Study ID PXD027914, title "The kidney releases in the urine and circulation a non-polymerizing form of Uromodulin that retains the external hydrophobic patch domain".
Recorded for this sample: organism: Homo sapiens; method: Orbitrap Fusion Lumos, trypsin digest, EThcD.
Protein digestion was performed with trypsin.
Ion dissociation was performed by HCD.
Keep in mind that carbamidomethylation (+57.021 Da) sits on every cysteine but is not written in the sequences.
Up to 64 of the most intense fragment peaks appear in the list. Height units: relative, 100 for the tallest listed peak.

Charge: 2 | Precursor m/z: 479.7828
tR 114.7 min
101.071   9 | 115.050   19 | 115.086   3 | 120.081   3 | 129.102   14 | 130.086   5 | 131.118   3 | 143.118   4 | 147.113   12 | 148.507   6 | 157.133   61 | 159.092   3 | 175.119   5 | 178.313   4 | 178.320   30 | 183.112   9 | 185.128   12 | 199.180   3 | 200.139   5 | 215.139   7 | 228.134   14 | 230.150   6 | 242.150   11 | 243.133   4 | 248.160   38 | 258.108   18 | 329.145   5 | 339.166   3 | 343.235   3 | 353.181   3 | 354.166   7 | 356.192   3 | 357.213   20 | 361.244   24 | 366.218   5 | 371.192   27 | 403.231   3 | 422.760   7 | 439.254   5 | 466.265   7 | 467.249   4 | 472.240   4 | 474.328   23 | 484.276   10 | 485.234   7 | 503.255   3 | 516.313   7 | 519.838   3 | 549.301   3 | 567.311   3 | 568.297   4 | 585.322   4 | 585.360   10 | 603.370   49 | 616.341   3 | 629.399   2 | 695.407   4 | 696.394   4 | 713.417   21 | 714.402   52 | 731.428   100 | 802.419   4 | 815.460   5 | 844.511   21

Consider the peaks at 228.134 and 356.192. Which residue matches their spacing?
Observed difference: 128.058. Matching residue: glutamine (Q). Residue mass: 128.059.

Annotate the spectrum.
- y1 +K, 147.113
- y2 +T, 248.160
- y3 +L, 361.244
- y4 +L, 474.328
- y5 +E, 603.370
- y6 +Q, 731.428
- y6++, 366.218
- y7 +I, 844.511
- y7++, 422.760
- b1 +(carb)-A, 115.050
- b2 +I, 228.134
- b3 +Q, 356.192
- b4 +E, 485.234
- y1-H2O, 129.102
- y1-NH3, 130.086
- y2-H2O, 230.150
- y3-H2O, 343.235
- y5-H2O, 585.360
- y6-H2O, 713.417
- y6-NH3, 714.402
- y6-H2O++, 357.213
- b3-NH3, 339.166
- a2, 200.139
- internal LT, 215.139
- internal IQ, 242.150
- internal EL, 243.133
- internal QE, 258.108
- internal IQE-H2O, 353.181
- internal IQE, 371.192
- internal IQEL, 484.276
- imm(Q), 101.071

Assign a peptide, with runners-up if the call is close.
(carb)-AIQELLTK
Certainty: fairly high, 85%
Next best: anything else - very low, 15%

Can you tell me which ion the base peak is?
The m/z 731.428 peak is y6, meaning the last 6 residues (QELLTK), charge 1+.

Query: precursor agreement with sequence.
Since the calculated m/z is 479.7820, the error works out to +1.6 ppm.